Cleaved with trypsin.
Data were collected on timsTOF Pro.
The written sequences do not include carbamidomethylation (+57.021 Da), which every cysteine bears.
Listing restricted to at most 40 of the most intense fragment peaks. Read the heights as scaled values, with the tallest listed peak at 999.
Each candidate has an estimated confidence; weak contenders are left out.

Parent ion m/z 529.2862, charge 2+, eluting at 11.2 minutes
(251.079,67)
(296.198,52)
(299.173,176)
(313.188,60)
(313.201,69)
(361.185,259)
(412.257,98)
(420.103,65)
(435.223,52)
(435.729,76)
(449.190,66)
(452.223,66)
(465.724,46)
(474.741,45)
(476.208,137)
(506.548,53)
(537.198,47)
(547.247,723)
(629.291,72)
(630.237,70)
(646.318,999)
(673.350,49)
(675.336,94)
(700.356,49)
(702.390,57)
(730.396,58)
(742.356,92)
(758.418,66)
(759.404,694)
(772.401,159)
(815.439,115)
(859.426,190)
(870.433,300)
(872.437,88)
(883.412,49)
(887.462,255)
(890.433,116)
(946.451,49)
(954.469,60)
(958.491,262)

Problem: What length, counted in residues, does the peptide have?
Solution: Number of residues: 10.

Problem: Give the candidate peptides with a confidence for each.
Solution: VAQLVADGER [0.99]

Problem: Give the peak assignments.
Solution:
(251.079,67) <?>
(296.198,52) <?>
(299.173,176) <b3>
(313.188,60) <AQL internal>
(313.201,69) <?>
(361.185,259) <y3>
(412.257,98) <b4>
(420.103,65) <?>
(435.223,52) <y8-H2O²⁺>
(435.729,76) <?>
(449.190,66) <?>
(452.223,66) <?>
(465.724,46) <?>
(474.741,45) <?>
(476.208,137) <y4>
(506.548,53) <?>
(537.198,47) <?>
(547.247,723) <y5>
(629.291,72) <y6-NH3>
(630.237,70) <?>
(646.318,999) <y6>
(673.350,49) <?>
(675.336,94) <?>
(700.356,49) <?>
(702.390,57) <?>
(730.396,58) <?>
(742.356,92) <?>
(758.418,66) <?>
(759.404,694) <y7>
(772.401,159) <?>
(815.439,115) <?>
(859.426,190) <?>
(870.433,300) <y8-NH3>
(872.437,88) <?>
(883.412,49) <?>
(887.462,255) <y8>
(890.433,116) <?>
(946.451,49) <?>
(954.469,60) <?>
(958.491,262) <y9>

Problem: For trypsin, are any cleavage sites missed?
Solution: There are none.

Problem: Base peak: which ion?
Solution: That's y6 at m/z 646.318, in other words the last 6 residues (VADGER), charge 1+.

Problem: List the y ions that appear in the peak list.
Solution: y3, y4, y5, y6, y7, y8 and y9.

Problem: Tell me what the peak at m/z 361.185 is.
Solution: m/z 361.185 is identified as y3, representing the last 3 residues (GER), charge 1+.